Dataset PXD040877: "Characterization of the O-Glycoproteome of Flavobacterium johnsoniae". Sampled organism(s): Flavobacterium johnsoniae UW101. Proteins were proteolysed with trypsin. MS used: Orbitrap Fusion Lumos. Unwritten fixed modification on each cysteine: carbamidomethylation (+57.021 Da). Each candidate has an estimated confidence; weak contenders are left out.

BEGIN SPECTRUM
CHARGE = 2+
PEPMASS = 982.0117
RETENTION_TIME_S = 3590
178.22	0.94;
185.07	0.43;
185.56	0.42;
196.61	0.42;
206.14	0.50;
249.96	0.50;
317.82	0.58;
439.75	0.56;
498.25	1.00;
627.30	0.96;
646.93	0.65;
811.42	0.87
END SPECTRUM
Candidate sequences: unknown